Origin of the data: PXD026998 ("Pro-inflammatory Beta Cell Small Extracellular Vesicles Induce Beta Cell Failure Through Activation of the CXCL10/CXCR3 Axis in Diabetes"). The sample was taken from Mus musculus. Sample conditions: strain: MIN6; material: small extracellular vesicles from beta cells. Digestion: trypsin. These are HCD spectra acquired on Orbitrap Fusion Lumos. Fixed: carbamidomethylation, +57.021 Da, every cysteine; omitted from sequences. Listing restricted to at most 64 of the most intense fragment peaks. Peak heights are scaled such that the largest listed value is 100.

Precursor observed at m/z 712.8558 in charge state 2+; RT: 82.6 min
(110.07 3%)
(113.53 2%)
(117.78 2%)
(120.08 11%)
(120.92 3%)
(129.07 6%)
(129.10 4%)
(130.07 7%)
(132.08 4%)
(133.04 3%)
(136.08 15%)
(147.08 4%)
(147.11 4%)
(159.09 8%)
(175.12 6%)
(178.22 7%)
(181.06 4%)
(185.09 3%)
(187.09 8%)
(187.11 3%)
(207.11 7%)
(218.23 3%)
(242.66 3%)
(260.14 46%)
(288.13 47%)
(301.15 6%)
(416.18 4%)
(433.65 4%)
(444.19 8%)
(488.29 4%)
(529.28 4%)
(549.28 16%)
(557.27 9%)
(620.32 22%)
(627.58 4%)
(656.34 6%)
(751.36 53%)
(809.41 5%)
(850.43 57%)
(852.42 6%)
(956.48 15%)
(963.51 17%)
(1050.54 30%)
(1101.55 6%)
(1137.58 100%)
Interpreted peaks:
mz,ion
159.09,imm W
175.12,y1
260.14,a2
288.13,b2
444.19,b4-H2O
549.28,y4
557.27,b5-H2O
620.32,y5
656.34,b6-H2O
751.36,y6
850.43,y7
963.51,y8
1050.54,y9
1137.58,y10
Likeliest peptide: TWSSLVMASTWR (confidence 99%)
PTMs: none | Chemical formula: C64H97N17O18S | Calculated mass: 1423.6918 Da | Intensity explained: 72% | Cleavages seen: 8 of 11 | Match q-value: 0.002 | From protein: Galectin-3-binding protein (Lgals3bp, Q07797) | Residues: 413-424 | Protein's organism: Mus musculus | Precursor neutral mass: 1423.697 Da | Peptide ends: one end was not made by the enzyme